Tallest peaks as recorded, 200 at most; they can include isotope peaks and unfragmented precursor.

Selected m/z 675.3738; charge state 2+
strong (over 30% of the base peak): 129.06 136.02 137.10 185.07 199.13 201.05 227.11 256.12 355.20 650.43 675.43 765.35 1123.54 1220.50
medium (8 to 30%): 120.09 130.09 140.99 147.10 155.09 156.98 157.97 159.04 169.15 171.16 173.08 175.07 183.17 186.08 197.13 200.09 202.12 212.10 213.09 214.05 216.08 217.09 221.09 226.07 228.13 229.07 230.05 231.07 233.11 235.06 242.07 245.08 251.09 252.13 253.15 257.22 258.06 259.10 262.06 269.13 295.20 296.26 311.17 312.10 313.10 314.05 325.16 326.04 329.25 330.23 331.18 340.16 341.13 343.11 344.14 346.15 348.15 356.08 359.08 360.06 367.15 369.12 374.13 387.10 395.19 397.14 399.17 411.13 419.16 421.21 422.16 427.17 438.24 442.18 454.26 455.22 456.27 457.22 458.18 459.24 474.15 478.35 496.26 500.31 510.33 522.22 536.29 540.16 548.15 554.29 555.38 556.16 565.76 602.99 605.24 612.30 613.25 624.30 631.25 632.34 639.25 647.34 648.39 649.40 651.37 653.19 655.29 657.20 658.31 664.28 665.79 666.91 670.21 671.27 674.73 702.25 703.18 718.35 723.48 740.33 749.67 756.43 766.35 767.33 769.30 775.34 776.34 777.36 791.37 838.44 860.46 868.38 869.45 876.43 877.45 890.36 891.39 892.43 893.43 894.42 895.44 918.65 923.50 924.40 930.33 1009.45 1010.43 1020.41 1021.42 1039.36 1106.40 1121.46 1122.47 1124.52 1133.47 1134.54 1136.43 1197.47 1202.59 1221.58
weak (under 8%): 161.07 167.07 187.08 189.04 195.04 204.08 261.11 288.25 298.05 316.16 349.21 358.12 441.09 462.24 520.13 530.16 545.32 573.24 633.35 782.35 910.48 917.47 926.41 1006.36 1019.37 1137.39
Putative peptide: LLNDEDPVVVTK(+8)
Certainty: 0.99
Modified residues: a heavy SILAC label on K12; Molecular formula: C53[13C]6H100N12[15N]2O21; Monoisotopic mass: 1348.7329 Da; Precursor mass error: +0.1 ppm; Cleavages seen: 9 of 11; From protein: Junction plakoglobin (JUP, P14923); Measured neutral mass: 1348.733 Da; Order not shown by the fragments: P7-V8
Fragment annotation:
* 155.09 = y1+
* 256.12 = y2+
* 355.20 = y3+
* 454.26 = y4+
* 650.43 = y6+
* 765.35 = y7+
* 894.42 = y8+
* 1009.45 = y9+
* 1123.54 = y10+
* 227.11 = b2+
* 341.13 = b3+
* 438.24 = b4-H2O+
* 199.13 = a2+
* 313.10 = a3+
* 356.08 = y3+ isotope
* 651.37 = y6+ isotope
* 766.35 = y7+ isotope
* 895.44 = y8+ isotope
* 1010.43 = y9+ isotope
* 1124.52 = y10+ isotope

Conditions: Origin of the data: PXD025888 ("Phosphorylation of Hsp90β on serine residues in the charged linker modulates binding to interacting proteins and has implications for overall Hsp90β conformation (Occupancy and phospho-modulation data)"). Species sampled: Homo sapiens. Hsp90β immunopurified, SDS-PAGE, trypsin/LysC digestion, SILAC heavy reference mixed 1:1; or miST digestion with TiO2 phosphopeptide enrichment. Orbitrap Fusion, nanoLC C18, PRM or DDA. Instrument for these spectra: Orbitrap Fusion. Fragment tolerance: 0.5 m/z.